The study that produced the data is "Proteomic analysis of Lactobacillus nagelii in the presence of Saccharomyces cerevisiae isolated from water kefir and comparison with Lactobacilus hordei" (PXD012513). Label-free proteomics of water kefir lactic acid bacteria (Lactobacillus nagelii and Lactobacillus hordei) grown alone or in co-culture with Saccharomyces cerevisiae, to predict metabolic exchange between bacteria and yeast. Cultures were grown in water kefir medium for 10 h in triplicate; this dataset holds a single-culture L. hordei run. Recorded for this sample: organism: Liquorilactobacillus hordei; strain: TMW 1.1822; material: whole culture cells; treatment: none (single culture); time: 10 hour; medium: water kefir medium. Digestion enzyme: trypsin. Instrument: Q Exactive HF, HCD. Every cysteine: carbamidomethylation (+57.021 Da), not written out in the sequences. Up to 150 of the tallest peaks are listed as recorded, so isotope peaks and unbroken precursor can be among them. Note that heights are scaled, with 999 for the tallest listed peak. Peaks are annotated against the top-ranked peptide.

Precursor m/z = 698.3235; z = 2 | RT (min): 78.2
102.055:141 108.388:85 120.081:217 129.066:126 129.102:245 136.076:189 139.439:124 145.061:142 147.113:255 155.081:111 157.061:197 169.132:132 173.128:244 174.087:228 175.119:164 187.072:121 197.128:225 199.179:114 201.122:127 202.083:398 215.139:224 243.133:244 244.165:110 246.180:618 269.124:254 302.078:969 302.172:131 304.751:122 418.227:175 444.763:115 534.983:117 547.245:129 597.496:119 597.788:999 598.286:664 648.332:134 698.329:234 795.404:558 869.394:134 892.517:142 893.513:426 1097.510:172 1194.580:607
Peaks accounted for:
m/z 120.08: imm F
m/z 129.10: y1-H2O
m/z 147.11: y1
m/z 155.08: PG internal
m/z 174.09: a2
m/z 202.08: b2
m/z 246.18: y2
m/z 269.12: PGN internal
m/z 418.23: y4
m/z 597.79: y11^2
m/z 598.29: y11^2 isotope
m/z 648.33: y6
m/z 795.40: y7
m/z 1097.51: y10
m/z 1194.58: y11
Proposed sequence: NSPGNMFMVGDVK (confidence 99%)
Elemental formula: C59H94N16O19S2
Theoretical neutral mass: 1394.6323 Da
Precursor mass error: +0.1 ppm
Intensity explained: 51%
Backbone bonds with an ion: 7 of 12
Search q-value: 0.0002
From protein: ATP-dependent helicase/nuclease subunit A (addA, A0A3Q8C8E3)
Measured neutral mass: 1394.632 Da
Residues the ladder does not order: N1-S2, G4-M6, M8-V9, G10-D11